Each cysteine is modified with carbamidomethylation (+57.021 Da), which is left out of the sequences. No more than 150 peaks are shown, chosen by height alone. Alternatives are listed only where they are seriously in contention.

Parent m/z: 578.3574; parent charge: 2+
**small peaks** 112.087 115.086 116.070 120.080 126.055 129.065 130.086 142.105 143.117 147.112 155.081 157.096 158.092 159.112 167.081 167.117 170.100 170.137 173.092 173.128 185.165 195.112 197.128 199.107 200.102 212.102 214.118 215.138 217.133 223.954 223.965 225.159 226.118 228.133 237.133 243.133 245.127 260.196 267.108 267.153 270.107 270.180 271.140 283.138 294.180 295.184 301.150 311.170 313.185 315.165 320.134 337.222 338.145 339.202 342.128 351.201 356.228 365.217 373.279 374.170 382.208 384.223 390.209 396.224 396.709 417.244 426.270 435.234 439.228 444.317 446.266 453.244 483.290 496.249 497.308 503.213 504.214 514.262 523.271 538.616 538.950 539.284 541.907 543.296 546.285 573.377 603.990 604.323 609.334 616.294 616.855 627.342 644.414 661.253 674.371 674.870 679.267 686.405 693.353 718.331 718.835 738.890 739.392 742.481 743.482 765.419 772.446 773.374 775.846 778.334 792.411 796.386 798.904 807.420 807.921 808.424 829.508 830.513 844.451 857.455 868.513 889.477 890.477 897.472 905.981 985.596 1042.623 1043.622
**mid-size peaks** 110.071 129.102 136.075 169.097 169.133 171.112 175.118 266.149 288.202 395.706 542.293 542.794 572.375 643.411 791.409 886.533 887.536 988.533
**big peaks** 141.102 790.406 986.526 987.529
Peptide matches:
1) IGVGSVAGAAIIK (confidence 99%)
Modifications: none; Formula: C52H94N14O15; Monoisotopic mass: 1154.7023 Da; Residues the ladder does not order: G8-A9
Labelled peaks: 886.53 y10+, 643.41 y7+, 129.10 y1-H2O+, 171.11 b2+, 887.54 y10+ isotope, 572.38 y6+, 1042.62 y12+, 147.11 y1+, 260.20 y2+, 742.48 y8+, 644.41 y7+ isotope, 1043.62 y12+ isotope, 130.09 y1-NH3+, 985.60 y11+, 143.12 a2+, 270.18 b3+, 573.38 y6+ isotope, 829.51 y9+, 373.28 y3+, 444.32 y4+, 743.48 y8+ isotope, 765.42 b10-H2O+, 396.22 b5-H2O+
Looks chimeric with: APPVPFEEIR, 2+, precursor 577.81. Ions: 169.10 b2+, 175.12 y1+, 266.15 b3+, 288.20 y2+, 365.22 b4+, 417.24 y3+, 546.29 y4+, 609.33 b6+, 693.35 y5+, 790.41 y6+, 889.48 y7+, 986.53 y8+

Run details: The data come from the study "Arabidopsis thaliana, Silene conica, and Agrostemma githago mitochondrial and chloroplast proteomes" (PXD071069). Protein digestion was performed with trypsin. Tandem mass spectra were obtained on Q Exactive HF by means of HCD fragmentation.